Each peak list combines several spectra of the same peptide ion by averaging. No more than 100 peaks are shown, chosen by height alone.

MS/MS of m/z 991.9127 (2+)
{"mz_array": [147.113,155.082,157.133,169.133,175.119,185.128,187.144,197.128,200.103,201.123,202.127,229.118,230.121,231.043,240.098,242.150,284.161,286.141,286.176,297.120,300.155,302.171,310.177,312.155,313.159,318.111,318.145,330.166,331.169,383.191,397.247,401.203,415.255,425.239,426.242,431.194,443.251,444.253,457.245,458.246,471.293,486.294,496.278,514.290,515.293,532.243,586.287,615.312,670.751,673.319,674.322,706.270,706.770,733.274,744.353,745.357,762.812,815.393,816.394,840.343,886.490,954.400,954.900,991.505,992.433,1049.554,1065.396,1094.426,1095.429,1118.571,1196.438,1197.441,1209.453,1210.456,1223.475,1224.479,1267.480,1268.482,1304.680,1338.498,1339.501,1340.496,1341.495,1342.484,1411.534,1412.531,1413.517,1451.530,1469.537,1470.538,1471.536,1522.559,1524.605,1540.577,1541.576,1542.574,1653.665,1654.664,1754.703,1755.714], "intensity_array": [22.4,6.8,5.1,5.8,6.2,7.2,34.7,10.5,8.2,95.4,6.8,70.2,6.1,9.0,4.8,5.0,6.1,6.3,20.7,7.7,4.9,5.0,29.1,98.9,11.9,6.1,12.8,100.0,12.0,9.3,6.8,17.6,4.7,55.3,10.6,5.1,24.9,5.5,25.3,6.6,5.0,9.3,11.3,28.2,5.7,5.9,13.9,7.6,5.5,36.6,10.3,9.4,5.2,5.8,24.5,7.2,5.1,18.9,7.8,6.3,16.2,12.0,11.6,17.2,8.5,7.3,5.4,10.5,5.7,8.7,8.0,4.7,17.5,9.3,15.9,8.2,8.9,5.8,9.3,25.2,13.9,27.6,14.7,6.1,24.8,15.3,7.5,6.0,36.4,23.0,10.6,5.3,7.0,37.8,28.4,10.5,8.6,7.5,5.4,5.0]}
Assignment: DITLAMDC(+305.07)AASEFYK
Posterior probability: 0.99
Taxon: Escherichia coli
Residues whose order the peaks leave open: D1-I2
Interpreted peaks: y1 = 147.113, y2 = 310.177, y3 = 457.245, y4 = 586.287, y5 = 673.319, y6 = 744.353, y7 = 815.393, y8 = 1223.475, y9 = 1338.498, y10 = 1469.537, y11 = 1540.577, y12 = 1653.665, y13 = 1754.703, b2 = 229.118, b3 = 330.166, b4 = 443.251, b5 = 514.290, y10-H2O = 1451.530, y11-H2O = 1522.559, b3-H2O = 312.155, b4-H2O = 425.239, b5-H2O = 496.278, a2 = 201.123, a3 = 302.171, a4 = 415.255, a5 = 486.294, internal-LA-CO = 157.133, internal-LA = 185.128, internal-TLA = 286.176, internal-AMD = 318.111, internal-LAMD = 431.194, a2 isotope = 202.127, b2 isotope = 230.121, b3-H2O isotope = 313.159, b3 isotope = 331.169, b4-H2O isotope = 426.242, b4 isotope = 444.253, y3 isotope = 458.246, b5 isotope = 515.293, y5 isotope = 674.322, y6 isotope = 745.357, y7 isotope = 816.394, y8 isotope = 1224.479, y9 isotope = 1339.501, y10 isotope = 1470.538, y10 2nd isotope = 1471.536, y11 isotope = 1541.576, y11 2nd isotope = 1542.574, y12 isotope = 1654.664, y13 isotope = 1755.714

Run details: Source organism: Escherichia coli. Fragmentation method: HCD.